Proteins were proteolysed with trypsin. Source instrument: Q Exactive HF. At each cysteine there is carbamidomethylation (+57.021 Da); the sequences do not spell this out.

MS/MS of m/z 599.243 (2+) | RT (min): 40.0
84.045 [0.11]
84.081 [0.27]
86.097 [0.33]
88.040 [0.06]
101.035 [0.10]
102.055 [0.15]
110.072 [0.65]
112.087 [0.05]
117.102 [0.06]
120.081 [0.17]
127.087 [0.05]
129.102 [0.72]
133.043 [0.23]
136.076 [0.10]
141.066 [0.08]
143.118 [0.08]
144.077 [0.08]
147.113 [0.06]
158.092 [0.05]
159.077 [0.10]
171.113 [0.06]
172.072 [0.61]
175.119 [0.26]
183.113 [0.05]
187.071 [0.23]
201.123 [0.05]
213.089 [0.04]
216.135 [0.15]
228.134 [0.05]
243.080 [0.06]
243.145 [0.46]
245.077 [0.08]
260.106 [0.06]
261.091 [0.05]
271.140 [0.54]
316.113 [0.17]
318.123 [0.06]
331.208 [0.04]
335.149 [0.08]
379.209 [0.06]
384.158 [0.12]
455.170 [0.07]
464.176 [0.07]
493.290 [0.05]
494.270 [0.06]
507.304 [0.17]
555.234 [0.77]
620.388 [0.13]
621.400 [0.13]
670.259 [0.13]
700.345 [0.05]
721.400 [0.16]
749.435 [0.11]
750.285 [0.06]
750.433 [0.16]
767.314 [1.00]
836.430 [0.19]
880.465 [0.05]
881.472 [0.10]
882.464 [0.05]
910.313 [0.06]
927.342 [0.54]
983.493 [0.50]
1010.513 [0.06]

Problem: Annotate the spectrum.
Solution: 88.040 -> immonium D, 101.035 -> b_1, 112.087 -> immonium R-NH3, 133.043 -> immonium C(cam), 136.076 -> immonium Y, 143.118 -> int AV-CO, 144.077 -> a_2, 158.092 -> y_1-NH3, 171.113 -> int AV, 172.072 -> b_2, 175.119 -> y_1, 243.145 -> a_3, 260.106 -> int VC, 271.140 -> b_3, 318.123 -> y_2-NH3, 335.149 -> y_2, 384.158 -> y_6++, 455.170 -> y_7-H2O++, 464.176 -> y_7++, 555.234 -> y_4, 670.259 -> y_5, 750.285 -> y_6-NH3, 767.314 -> y_6, 910.313 -> y_7-NH3, 927.342 -> y_7

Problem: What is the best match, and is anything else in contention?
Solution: (carb)-GAVCPDGYCR (0.85)

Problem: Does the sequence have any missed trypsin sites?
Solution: Missed cleavages: none.

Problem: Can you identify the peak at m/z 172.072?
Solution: m/z 172.072 is assigned as b_2, that is, the first 2 residues (GA), charge 1+.

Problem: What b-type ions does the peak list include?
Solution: b1, b2 and b3.